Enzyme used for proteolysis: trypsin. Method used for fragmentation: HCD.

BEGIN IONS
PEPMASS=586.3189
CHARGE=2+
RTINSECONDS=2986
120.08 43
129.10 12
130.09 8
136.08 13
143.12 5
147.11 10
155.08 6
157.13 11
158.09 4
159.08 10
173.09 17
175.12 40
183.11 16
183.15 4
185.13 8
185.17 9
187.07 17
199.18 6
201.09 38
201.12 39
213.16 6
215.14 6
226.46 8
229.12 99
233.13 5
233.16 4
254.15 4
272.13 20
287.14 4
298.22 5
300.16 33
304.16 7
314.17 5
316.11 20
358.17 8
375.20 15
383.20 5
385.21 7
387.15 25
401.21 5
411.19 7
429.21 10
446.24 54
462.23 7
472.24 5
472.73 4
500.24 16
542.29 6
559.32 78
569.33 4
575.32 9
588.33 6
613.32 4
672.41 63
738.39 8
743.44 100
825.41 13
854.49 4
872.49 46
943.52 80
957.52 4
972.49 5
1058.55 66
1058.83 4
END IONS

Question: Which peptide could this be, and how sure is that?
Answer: IDAEALLAAER, probability 99%

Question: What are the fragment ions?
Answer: AL-CO internal 157.13, y1-NH3 158.09, DA-CO internal 159.08, AE-CO internal 173.09, y1 175.12, AL internal 185.13, DA internal 187.07, AE internal 201.09, a2 201.12, b2 229.12, AEA internal 272.13, y2-NH3 287.14, ALL internal 298.22, b3 300.16, y2 304.16, EAL internal 314.17, DAE internal 316.11, y3-NH3 358.17, y3 375.20, AEAL internal 385.21, DAEA internal 387.15, b4-H2O 411.19, y4 446.24, a5 472.24, b5 500.24, y5-NH3 542.29, y5 559.32, b6 613.32, y6 672.41, y7 743.44, y8 872.49, y9 943.52, y10 1058.55

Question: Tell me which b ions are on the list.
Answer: b2, b3, b5 and b6.

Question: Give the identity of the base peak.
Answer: The ion at m/z 743.44 is y7, corresponding to the last 7 residues (ALLAAER), charge 1+.

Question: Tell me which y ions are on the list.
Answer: y1, y2, y3, y4, y5, y6, y7, y8, y9 and y10.

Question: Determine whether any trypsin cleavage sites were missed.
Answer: Missed cleavages: none.